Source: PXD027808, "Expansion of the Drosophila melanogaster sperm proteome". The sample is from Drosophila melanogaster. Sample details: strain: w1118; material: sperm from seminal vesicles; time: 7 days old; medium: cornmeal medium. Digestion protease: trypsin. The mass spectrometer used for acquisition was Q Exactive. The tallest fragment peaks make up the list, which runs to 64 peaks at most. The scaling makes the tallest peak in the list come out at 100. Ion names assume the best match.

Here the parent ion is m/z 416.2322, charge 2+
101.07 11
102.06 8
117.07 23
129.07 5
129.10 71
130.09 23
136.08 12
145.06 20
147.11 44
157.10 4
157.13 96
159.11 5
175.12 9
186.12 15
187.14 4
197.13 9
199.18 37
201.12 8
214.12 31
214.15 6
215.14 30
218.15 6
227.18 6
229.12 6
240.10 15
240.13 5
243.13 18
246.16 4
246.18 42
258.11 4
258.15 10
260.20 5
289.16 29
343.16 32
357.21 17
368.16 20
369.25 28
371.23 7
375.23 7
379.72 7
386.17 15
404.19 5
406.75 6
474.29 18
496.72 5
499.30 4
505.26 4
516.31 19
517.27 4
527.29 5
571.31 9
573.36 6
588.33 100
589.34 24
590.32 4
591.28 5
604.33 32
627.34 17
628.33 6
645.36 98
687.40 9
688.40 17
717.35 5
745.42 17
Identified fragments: 102.06 immonium E, 117.07 a2, 129.10 y1-H2O, 130.09 y1-NH3, 145.06 b2, 147.11 y1, 246.18 y2, 343.16 int(NVE), 357.21 y3-H2O, 375.23 y3, 474.29 y4, 571.31 y5-NH3, 588.33 y5, 687.40 y6
Assignment: SGVNVEVK
How sure: 99%
Monoisotopic mass: 830.4498 Da; Precursor mass error: +0.1 ppm